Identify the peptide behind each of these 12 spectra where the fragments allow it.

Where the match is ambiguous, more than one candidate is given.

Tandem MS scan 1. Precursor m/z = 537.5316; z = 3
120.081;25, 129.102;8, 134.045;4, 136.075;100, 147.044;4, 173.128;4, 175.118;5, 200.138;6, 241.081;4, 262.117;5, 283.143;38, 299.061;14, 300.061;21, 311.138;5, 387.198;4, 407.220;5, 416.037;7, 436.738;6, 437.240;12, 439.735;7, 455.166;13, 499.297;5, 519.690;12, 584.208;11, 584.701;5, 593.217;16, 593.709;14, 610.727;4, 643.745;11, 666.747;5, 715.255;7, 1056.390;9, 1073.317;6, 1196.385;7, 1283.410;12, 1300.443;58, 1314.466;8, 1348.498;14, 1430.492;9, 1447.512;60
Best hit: unassigned

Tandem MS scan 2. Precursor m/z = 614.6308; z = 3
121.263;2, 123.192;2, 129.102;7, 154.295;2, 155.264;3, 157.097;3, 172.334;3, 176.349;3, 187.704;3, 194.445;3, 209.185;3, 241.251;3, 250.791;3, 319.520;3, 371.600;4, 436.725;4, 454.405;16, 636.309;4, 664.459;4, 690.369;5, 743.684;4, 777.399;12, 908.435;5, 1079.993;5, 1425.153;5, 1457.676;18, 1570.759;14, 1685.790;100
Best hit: GVDLDALLDMSTDDLVK, carrying a sodium ion in place of a proton (+21.982 Da) at an undetermined site
Reliability: 40%
Peak assignments:
a2: 129.10
b2: 157.10
y11²⁺: 636.31
y6: 690.37
y7: 777.40
y8: 908.44
y13: 1457.68
y14: 1570.76
y15: 1685.79

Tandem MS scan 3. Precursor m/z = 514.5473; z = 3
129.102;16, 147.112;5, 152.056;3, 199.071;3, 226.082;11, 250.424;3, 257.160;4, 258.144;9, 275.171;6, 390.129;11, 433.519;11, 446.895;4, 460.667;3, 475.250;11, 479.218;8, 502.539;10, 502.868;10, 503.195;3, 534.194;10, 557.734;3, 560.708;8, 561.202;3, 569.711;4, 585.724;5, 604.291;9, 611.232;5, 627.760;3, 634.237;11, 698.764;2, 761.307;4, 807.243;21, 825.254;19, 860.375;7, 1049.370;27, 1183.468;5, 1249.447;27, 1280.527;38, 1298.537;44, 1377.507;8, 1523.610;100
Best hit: ENPSTEEIEAEQK with a calcium ion in place of two protons (+37.947 Da); the site is not settled
Reliability: 90%
Peak assignments:
y1-H2O: 129.10
y1: 147.11
b2-H2O: 226.08
y2-H2O: 257.16
y2-NH3: 258.14
y2: 275.17
y11³⁺: 433.52
y4: 475.25
y9²⁺: 557.73
y5: 604.29
b7-H2O: 807.24
b7: 825.25
b9-H2O: 1049.37
y10-H2O: 1183.47
b11-H2O: 1249.45
y11-H2O: 1280.53
y11: 1298.54
b12-H2O: 1377.51

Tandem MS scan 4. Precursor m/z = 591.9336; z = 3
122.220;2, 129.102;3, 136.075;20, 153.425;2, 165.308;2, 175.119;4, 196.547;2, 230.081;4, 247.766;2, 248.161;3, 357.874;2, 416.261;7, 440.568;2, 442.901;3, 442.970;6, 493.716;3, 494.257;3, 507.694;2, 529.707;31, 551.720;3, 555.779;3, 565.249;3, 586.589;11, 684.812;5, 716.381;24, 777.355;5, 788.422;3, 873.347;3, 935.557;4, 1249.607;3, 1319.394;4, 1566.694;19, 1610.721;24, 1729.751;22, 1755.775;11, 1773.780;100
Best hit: YGGQGIVTEDHYLQR with a calcium ion in place of two protons (+37.947 Da); the site is not settled
Reliability: 40%
Peak assignments:
imm. Y: 136.08
y1: 175.12
y3: 416.26
y11²⁺: 684.81
y5: 716.38
y13²⁺: 777.36
y14: 1610.72
precursor: 1773.78

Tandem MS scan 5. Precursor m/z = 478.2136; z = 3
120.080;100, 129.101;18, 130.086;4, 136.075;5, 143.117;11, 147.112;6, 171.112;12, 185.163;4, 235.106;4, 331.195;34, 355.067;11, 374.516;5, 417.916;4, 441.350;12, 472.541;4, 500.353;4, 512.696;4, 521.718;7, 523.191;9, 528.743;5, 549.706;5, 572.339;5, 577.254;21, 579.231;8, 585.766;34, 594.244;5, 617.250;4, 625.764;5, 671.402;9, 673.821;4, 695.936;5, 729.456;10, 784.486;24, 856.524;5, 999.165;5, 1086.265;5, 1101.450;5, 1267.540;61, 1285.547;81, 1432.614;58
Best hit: FDNTSEALEAVAK plus a calcium ion in place of two protons (+37.947 Da), site not determined
Reliability: 30%
Peak assignments:
imm. F: 120.08
y1-H2O: 129.10
y1-NH3: 130.09
int(AV-CO): 143.12
y1: 147.11
int(AV): 171.11
a2: 235.11
precursor-NH3³⁺: 472.54
y10²⁺: 528.74
y11-NH3²⁺: 577.25
y11²⁺: 585.77
y12-H2O: 1267.54
y12: 1285.55

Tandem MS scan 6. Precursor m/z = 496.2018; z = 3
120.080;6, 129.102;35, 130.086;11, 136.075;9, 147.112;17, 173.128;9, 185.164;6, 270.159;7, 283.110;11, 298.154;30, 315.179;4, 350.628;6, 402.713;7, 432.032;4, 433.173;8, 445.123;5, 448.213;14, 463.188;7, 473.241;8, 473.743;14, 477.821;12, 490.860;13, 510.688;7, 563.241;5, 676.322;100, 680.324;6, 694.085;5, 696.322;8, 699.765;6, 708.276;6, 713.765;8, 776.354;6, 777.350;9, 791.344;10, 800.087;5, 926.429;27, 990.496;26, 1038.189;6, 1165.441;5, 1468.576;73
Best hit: ANFNDKYEEYR plus a calcium ion in place of two protons (+37.947 Da), site not determined
Reliability: 35%
Peak assignments:
imm. F: 120.08
imm. Y: 136.08
y6²⁺: 463.19
b8²⁺: 510.69
y10-NH3²⁺: 699.77
y10²⁺: 708.28

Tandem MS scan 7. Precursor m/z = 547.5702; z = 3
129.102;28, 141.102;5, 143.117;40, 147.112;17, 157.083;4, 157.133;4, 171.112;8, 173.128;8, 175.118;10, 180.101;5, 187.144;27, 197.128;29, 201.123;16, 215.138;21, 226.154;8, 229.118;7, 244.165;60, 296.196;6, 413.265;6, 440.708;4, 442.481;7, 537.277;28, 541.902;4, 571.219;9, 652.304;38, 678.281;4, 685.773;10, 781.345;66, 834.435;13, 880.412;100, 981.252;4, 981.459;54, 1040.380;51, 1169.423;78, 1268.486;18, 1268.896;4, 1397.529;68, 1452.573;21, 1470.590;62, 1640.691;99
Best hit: GIDTSVQGEDEVEPK + a calcium ion in place of two protons (+37.947 Da) (site open)
Reliability: 90%
Peak assignments:
y1-H2O: 129.10
a2: 143.12
y1: 147.11
b2: 171.11
int(ID-CO): 201.12
y2-H2O: 226.15
int(ID): 229.12
y2: 244.17
y12²⁺: 678.28
b10: 1040.38
b11: 1169.42
b12: 1268.49
b13: 1397.53
y13-H2O: 1452.57
y13: 1470.59
precursor: 1640.69

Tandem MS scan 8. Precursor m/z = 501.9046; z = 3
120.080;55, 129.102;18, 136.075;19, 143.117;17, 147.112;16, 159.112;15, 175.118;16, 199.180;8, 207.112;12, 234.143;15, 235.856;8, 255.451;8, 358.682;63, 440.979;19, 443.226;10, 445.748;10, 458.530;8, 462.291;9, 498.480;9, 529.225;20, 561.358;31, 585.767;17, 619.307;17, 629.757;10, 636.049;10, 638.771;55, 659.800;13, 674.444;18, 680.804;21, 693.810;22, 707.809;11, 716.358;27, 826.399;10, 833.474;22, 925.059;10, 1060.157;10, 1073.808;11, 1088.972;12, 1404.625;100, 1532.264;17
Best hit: VSFLDEGGAITAASK, carrying a calcium ion in place of two protons (+37.947 Da) at an undetermined site
Reliability: 40%
Peak assignments:
imm. F: 120.08
y1-H2O: 129.10
y1: 147.11
a2: 159.11
y2: 234.14
y11²⁺: 529.23
y12²⁺: 585.77
y14-H2O²⁺: 693.81
y14: 1404.63

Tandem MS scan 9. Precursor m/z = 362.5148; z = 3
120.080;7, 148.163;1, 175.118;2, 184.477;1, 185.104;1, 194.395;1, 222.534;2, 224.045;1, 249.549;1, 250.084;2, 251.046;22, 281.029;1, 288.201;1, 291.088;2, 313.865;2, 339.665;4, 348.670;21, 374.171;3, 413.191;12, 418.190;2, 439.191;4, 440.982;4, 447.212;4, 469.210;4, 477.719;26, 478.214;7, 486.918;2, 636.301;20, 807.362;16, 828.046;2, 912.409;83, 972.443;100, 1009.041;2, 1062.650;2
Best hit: IFEGEALLR and a calcium ion in place of two protons (+37.947 Da), position not fixed by the fragments
Reliability: 90%
Peak assignments:
imm. F: 120.08
y1: 175.12
y2: 288.20
y6-H2O²⁺: 339.67
y6²⁺: 348.67
y7²⁺: 413.19
y8-H2O²⁺: 477.72
y8-NH3²⁺: 478.21
y7-H2O: 807.36
y8: 972.44

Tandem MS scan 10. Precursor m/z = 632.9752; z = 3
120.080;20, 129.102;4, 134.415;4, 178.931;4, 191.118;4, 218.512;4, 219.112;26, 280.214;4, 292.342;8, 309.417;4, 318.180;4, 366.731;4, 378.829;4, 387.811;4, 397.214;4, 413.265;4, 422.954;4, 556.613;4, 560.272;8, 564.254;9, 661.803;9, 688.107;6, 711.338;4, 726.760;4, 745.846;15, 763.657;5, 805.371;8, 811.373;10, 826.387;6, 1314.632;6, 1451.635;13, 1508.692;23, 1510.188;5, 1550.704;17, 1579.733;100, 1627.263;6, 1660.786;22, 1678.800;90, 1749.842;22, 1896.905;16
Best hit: FAVASVAAVSADAGGGAPAAAK plus a calcium ion in place of two protons (+37.947 Da), site not determined
Reliability: 35%
Peak assignments:
imm. F: 120.08
y1-H2O: 129.10
a2: 191.12
b2: 219.11
b3: 318.18
y20³⁺: 560.27
y16²⁺: 661.80
y17²⁺: 711.34
y18-H2O²⁺: 745.85
y18: 1508.69
y19: 1579.73
y20-H2O: 1660.79
y20: 1678.80
y21: 1749.84
precursor: 1896.91

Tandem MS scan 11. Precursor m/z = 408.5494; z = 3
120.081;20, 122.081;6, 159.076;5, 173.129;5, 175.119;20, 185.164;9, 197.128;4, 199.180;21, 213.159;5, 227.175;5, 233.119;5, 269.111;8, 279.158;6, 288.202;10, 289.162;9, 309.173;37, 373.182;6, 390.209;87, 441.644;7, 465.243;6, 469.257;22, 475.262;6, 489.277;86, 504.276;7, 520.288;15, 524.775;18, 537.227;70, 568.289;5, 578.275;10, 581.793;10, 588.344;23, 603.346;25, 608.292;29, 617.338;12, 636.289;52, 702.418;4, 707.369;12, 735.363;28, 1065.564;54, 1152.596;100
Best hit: ASQLDVVVTNR + a sodium ion in place of a proton (+21.982 Da) (site open)
Reliability: 90%
Protein: Large ribosomal subunit protein eL32z (RPL32A, P49211)
Peak assignments:
b2: 159.08
y1: 175.12
y2: 289.16
y3-NH3: 373.18
y3: 390.21
y8²⁺: 469.26
y4: 489.28
y9-NH3²⁺: 524.78
b5: 537.23
y10-NH3²⁺: 568.29
y5: 588.34
b6: 636.29
a7: 707.37
b7: 735.36
y9: 1065.56
y10: 1152.60

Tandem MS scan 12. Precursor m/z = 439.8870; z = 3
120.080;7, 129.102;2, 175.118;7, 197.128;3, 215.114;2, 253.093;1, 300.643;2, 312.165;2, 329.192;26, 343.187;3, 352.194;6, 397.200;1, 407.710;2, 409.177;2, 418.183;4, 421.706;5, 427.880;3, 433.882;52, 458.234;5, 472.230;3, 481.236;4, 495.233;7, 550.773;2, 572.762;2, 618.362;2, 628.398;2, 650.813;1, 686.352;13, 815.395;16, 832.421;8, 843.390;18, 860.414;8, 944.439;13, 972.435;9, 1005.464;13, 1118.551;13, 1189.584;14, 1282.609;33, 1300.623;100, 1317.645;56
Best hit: QALGLPLEEPGR with a calcium ion in place of two protons (+37.947 Da) (unlocalised)
Reliability: 90%
Peak assignments:
y1: 175.12
y2-NH3: 215.11
y3-NH3: 312.17
y3: 329.19
b4-H2O: 352.19
y11³⁺: 397.20
y7-H2O²⁺: 409.18
y7²⁺: 418.18
precursor-H2O³⁺: 433.88
y4: 458.23
y10-H2O²⁺: 550.77
a8: 832.42
b8-NH3: 843.39
b8: 860.41
b9-NH3: 972.44
y9: 1005.46
y10: 1118.55
y11: 1189.58
precursor: 1317.65

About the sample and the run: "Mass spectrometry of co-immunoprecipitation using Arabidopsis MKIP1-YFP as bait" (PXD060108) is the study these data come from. Species sampled: Arabidopsis thaliana. The protease used was trypsin. Run on Q Exactive. Peaks come from MaxQuant's processed lists, in which most multiply charged fragments are given as 1+.